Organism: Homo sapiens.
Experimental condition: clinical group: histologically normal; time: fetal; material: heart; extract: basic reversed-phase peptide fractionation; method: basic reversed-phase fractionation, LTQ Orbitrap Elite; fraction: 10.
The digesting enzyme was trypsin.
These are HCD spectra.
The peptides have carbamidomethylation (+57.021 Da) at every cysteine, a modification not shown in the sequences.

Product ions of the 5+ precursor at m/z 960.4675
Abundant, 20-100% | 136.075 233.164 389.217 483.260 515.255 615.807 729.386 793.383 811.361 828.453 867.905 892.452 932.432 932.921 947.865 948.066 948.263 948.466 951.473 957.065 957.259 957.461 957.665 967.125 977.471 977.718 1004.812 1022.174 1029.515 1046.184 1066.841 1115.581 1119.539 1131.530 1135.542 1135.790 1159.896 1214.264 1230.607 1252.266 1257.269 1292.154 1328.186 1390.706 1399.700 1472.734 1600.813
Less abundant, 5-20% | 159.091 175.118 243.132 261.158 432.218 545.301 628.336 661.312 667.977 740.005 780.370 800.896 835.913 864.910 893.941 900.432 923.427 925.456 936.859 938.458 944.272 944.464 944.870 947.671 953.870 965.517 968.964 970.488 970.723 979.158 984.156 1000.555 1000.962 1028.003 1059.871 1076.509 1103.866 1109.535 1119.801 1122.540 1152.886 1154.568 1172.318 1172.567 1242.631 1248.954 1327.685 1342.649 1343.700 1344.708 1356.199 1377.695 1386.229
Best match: LFQLNREVDDLEQWIAEREVVAGSHELGQDYEHVTM[+15.9949]LQER (0.99)
Elemental formula: C208H321N59O70S
Theoretical neutral mass: 4797.3093 Da
Explained intensity: 74%
Measured neutral mass: 4797.301 Da
Interpreted peaks:
136.075 → immonium Y
159.091 → immonium W
175.118 → y1+
233.164 → a2+
243.132 → int LE
261.158 → b2+
389.217 → b3+
432.218 → y3+
483.260 → y8-CH4SO++
515.255 → y8++
545.301 → y4+
615.807 → b10++
628.336 → y5-CH4SO+
661.312 → y10++
729.386 → y6-CH4SO+
793.383 → y6+
800.896 → b13++
811.361 → y13++
828.453 → y7-CH4SO+
835.913 → y14-CH4SO++
867.905 → y14++
892.452 → y7+
893.941 → b14++
900.432 → y23+++
923.427 → y15-H2O++
932.432 → y15++
947.671 → parent-CH4SO^5
947.865 → parent-CH4SO^5 iso1
948.066 → parent-CH4SO^5 iso2
948.263 → parent-CH4SO^5 iso3
957.065 → parent-NH3^5
957.259 → parent-NH3^5 iso1
957.461 → parent-NH3^5 iso2
957.665 → parent-NH3^5 iso3
965.517 → y8-CH4SO+
967.125 → y25+++
968.964 → y16-CH4SO++
977.471 → b16-NH3++
979.158 → b25+++
1000.555 → b8+
1000.962 → y16++
1004.812 → y26+++
1022.174 → b26+++
1029.515 → y8+
1059.871 → b27+++
1066.841 → y27+++
1109.535 → y28+++
1115.581 → b9+
1159.896 → b30+++
1214.264 → b31+++
1230.607 → b10+
1242.631 → b20++
1257.269 → b32+++
1292.154 → b21++
1327.685 → b22++
1328.186 → b22++ iso1
1343.700 → b11+
1344.708 → b11+ iso1
1356.199 → b23++
1390.706 → b24-H2O++
1399.700 → b24++
1472.734 → b12+
1600.813 → b13+